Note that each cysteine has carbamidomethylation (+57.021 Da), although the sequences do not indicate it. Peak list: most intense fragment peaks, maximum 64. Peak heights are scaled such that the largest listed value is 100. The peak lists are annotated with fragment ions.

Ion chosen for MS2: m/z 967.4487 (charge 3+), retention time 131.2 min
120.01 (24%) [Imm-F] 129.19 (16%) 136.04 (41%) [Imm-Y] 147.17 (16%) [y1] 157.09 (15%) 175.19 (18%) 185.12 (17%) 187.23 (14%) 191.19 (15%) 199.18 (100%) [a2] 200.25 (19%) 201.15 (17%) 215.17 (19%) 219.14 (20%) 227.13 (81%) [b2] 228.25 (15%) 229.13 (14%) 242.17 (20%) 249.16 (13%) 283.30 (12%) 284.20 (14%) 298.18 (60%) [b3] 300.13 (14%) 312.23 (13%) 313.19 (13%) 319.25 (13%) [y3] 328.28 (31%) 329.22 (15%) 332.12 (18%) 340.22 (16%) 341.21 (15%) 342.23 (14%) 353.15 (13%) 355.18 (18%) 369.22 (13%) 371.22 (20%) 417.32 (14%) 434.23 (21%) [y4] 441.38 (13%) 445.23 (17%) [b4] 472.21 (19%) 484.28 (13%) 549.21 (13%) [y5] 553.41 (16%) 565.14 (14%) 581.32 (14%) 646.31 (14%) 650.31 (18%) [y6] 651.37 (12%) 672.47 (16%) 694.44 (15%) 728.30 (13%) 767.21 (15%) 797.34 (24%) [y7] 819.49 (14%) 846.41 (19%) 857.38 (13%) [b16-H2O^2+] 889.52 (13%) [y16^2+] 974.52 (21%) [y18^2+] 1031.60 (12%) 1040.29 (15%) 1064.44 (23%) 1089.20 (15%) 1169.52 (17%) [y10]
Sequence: LIAFYDDN(+0.98)GISIDGHVEGWFTDDTAK (prob. 0.75); LIAFYDDNGISIDGHVEGWFTDDTAK isolated at M+1 (prob. 0.15); anything else (prob. 0.10)
Observed mass: 2899.324 Da

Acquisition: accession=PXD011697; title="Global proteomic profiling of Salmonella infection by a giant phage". Origin (species): Salmonella phage SPN3US. Conditions of this sample: material: cells; medium: M9CA medium with glucose. Proteins were proteolysed with trypsin. Note that the instrument was Orbitrap Fusion Lumos. Low-resolution MS/MS; allow 0.5 m/z on fragment masses.